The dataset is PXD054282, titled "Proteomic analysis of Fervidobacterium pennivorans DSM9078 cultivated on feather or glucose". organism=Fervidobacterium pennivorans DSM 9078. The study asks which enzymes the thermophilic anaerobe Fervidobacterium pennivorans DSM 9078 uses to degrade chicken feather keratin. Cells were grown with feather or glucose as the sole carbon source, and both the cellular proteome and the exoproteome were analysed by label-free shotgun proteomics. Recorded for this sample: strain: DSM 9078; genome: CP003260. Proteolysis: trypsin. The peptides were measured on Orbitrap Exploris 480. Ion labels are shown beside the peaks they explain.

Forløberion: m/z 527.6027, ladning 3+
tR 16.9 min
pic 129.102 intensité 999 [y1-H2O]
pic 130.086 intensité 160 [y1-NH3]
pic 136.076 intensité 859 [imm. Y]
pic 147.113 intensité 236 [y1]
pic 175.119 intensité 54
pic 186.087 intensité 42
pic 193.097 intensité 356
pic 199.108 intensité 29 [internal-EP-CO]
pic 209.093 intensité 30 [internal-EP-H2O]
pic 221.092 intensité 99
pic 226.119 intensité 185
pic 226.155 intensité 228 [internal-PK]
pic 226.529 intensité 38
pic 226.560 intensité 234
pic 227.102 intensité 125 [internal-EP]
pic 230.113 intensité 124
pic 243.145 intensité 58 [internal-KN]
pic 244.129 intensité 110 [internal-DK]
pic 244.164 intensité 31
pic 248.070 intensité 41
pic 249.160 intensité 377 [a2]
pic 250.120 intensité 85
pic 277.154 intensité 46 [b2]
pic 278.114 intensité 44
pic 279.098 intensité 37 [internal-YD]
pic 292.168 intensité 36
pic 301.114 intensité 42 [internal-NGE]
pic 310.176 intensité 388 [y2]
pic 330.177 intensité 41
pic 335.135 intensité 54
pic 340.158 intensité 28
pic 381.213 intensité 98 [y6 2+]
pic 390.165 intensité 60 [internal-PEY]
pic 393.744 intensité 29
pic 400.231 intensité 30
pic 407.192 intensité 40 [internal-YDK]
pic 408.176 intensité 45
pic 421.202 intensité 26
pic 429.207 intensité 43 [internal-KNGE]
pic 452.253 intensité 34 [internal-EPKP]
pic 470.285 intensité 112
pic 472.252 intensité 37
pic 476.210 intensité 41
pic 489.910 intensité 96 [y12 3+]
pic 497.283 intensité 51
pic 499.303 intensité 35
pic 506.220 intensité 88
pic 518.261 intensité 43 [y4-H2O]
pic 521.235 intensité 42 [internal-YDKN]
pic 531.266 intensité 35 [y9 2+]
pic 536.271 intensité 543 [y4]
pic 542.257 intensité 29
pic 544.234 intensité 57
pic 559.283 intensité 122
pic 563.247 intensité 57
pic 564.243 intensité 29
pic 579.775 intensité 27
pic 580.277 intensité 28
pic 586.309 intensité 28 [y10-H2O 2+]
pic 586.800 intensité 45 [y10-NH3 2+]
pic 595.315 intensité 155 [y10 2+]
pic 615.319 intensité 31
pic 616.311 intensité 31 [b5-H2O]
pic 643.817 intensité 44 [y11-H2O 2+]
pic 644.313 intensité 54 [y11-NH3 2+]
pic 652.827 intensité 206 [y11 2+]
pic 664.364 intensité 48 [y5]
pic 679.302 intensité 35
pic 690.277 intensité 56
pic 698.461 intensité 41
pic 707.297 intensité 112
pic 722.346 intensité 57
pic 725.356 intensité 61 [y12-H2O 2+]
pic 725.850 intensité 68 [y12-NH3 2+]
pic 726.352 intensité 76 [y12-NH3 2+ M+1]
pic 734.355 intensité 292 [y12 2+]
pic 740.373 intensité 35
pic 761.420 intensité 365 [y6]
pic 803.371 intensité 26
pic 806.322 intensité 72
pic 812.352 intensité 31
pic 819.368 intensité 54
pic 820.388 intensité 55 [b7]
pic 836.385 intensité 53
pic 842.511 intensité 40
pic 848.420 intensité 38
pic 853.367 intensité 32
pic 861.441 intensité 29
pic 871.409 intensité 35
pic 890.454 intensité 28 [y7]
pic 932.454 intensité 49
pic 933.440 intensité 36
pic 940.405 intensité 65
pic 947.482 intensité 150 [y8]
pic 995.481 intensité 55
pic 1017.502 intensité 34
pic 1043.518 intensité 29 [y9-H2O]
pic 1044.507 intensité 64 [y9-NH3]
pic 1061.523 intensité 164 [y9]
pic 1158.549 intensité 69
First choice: IYDKNGEPKPEYK
Probability: 0.99
Could also be: none close
Mods: none; Precursor mass error: -1.2 ppm; Matched intensity: 66%; Bond coverage: 11 of 12; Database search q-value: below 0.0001; Neutral mass: 1579.786 Da; Specificity: one end was not made by the enzyme; Stretches of unproven order: P10-E11